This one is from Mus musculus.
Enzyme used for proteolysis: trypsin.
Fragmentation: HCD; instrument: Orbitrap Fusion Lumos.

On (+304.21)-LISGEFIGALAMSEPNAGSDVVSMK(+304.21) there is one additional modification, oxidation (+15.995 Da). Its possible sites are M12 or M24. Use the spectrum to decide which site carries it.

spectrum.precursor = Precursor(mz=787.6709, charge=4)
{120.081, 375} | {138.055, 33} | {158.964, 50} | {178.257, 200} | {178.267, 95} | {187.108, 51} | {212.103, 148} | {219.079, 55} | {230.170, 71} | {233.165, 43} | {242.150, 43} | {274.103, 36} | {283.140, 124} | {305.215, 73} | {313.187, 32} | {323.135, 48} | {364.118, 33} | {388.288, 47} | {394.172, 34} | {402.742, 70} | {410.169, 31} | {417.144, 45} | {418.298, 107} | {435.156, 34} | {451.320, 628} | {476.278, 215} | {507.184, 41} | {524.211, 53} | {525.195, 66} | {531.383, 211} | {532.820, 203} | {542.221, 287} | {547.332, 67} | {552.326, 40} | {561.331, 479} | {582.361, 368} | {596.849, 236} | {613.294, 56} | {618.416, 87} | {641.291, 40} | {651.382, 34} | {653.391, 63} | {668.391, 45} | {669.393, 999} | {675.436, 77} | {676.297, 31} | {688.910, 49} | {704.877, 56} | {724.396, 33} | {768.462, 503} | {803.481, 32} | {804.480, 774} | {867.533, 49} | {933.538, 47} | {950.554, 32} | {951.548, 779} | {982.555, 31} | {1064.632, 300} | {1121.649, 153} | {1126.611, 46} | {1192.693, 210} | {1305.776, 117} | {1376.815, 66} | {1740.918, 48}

A modification at M12 accounts for y2 at 582.361, y3 at 669.393 and y4 at 768.462, whereas one at M24 does not. Result: site M12, (+304.21)-LISGEFIGALAM(+15.99)SEPNAGSDVVSMK(+304.21).

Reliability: high, 99%
Annotated peaks:
451.32	y1 +K(+304.21)
582.36	y2 +M
669.39	y3 +S
768.46	y4 +V
867.53	y5 +V
982.56	y6 +D
1126.61	y8 +GS
704.88	y11 2+ +PNA
418.30	b1 +(+304.21)-L
531.38	b2 +I
618.42	b3 +S
675.44	b4 +G
804.48	b5 +E
951.55	b6 +F
1064.63	b7 +I
1121.65	b8 +G
1192.69	b9 +A
1305.78	b10 +L
1376.82	b11 +A
651.38	y3-H2O
933.54	b6-H2O
187.11	int. VS
212.10	int. PN
219.08	int. AM(+15.99)
242.15	int. IGA
274.10	int. SGE
283.14	int. PNA
313.19	int. GALA
364.12	int. M(+15.99)SE
435.16	int. AM(+15.99)SE
542.22	int. PNAGSD
120.08	immonium F
305.22	intact tag